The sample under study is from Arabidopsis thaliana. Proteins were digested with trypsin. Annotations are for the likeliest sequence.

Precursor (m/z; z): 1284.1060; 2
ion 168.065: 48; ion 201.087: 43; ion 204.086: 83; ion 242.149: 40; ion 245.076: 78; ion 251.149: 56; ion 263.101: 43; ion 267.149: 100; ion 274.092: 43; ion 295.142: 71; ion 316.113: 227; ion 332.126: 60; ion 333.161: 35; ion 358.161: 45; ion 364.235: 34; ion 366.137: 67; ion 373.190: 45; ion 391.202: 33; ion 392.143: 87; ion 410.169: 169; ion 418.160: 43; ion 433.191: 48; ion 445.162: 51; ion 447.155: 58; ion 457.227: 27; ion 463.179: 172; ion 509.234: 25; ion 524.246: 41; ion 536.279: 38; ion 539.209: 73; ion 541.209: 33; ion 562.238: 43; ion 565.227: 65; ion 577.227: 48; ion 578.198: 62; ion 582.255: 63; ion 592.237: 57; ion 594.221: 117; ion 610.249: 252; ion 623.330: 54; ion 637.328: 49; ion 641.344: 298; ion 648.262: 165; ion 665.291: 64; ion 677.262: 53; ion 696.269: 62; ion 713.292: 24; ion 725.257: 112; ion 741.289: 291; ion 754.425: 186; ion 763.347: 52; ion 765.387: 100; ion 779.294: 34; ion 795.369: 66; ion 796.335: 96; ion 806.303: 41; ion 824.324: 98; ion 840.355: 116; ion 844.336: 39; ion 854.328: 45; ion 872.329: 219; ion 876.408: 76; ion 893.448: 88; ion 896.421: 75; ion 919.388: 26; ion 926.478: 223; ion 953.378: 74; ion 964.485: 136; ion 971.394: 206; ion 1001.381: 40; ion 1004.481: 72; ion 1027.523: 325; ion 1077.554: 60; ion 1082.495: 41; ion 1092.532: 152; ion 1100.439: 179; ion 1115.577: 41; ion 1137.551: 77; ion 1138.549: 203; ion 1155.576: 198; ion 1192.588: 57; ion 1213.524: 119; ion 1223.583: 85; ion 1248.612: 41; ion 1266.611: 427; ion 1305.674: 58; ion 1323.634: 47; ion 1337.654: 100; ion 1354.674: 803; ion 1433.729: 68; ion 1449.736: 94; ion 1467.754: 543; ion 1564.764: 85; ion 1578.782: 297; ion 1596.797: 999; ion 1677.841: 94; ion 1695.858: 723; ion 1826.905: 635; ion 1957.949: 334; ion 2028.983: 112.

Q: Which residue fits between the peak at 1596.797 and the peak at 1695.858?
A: The separation is 99.061, consistent with valine (V) at residue mass 99.068.

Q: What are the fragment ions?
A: y3 +QMI at 391.20 | y5 +HL at 641.34 | y6 +L at 754.43 | y8 +GD at 926.48 | y9 +T at 1027.52 | y10 +Q at 1155.58 | y12 +AQ at 1354.67 | y13 +L at 1467.75 | y14 +E at 1596.80 | y15 +V at 1695.86 | y16 +M at 1826.91 | y17 +M at 1957.95 | y18 +A at 2028.98 | b2 +FF at 295.14 | b3 +D at 410.17 | b4 +E at 539.21 | b5 +A at 610.25 | b6 +M at 741.29 | b7 +M at 872.33 | b8 +V at 971.39 | b9 +E at 1100.44 | b10 +L at 1213.52 | y3-H2O at 373.19 | y10-NH3 at 1138.55 | y11-NH3 at 1266.61 | y12-NH3 at 1337.65 | y13-H2O at 1449.74 | y14-H2O at 1578.78 | y15-H2O at 1677.84 | b5-H2O at 592.24 | b8-H2O at 953.38 | a2 at 267.15 | a5 at 582.26 | a6 at 713.29 | a7 at 844.34 | internal-EA at 201.09 | internal-LQ at 242.15 | internal-DE at 245.08 | internal-LH at 251.15 | internal-FD at 263.10 | internal-DEA at 316.11 | internal-EAM at 332.13 | internal-LHL at 364.24 | internal-FDE at 392.14 | internal-AMMV at 433.19 | internal-DEAM at 447.16 | internal-FDEA at 463.18

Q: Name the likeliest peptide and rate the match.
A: FFDEAMMVELAQQTGDLHLQMI
How sure: near certain

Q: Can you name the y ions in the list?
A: y3, y5, y6, y8, y9, y10, y12, y13, y14, y15, y16, y17 and y18.

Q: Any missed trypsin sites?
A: No, none.